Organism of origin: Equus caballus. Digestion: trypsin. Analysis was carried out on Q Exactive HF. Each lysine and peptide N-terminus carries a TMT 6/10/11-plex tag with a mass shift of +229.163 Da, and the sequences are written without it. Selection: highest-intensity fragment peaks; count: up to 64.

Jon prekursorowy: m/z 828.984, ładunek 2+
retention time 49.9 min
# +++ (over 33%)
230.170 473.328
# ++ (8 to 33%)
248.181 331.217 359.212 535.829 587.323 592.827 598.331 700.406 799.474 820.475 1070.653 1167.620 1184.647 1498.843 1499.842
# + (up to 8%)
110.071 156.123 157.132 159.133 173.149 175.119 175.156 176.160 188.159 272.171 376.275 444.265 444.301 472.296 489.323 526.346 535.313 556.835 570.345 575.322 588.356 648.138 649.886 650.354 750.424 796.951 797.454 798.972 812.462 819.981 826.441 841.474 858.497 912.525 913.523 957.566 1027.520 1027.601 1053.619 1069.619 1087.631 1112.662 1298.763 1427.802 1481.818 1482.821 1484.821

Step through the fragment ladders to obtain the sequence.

The uncharged mass of the precursor at m/z 828.984 (2+) is 1655.953 Da.

y series, C-terminal residue first, counted from water plus a proton (19.018):
y1 376.275: +357.257 = K(+229.16)
y2 473.328: +97.053 = P
y3 588.356: +115.028 = D
y5 858.497: +270.141 = a gap that could be N + R
y6 957.566: +99.069 = V
y7 1070.653: +113.087 = L/I
y9 1298.763: +228.110 = a gap that could be D + L/I, or E + V, or M + P
Step from the last y ion to MH+: 358.20 = E with the terminal +229.16

b series from the N-terminal end, starting value H+ (1.007):
b1 359.212: +358.205 = E with the terminal +229.16
b2 472.296: +113.084 = L/I
b3 587.323: +115.027 = D
b4 700.406: +113.083 = L/I
b5 799.474: +99.068 = V
b6 913.523: +114.049 = N
b7 1069.619: +156.096 = R
b8 1184.647: +115.028 = D
From the end of the b ladder to the whole peptide (MH+, less water): 454.30 = a gap that could be K(+229.16) + P

The match is the peptide EIDLVNRDPK. Its calculated mass is 1655.961 Da. Note that the steps do not separate L from I.

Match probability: 99%
Assigned peaks: 230.170 intact tag, 331.217 a1+, 359.212 b1+, 376.275 y1+, 444.301 a2+, 472.296 b2+, 473.328 y2+, 535.313 b7++, 535.829 y7++, 570.345 y3-H2O+, 587.323 b3+, 588.356 y3+, 592.827 b8++, 649.886 y9++, 700.406 b4+, 799.474 b5+, 819.981 p-H2O++, 820.475 p-NH3++, 841.474 y5-NH3+, 858.497 y5+, 913.523 b6+, 957.566 y6+, 1053.619 y7-NH3+, 1069.619 b7+, 1070.653 y7+, 1167.620 b8-NH3+, 1184.647 b8+, 1298.763 y9+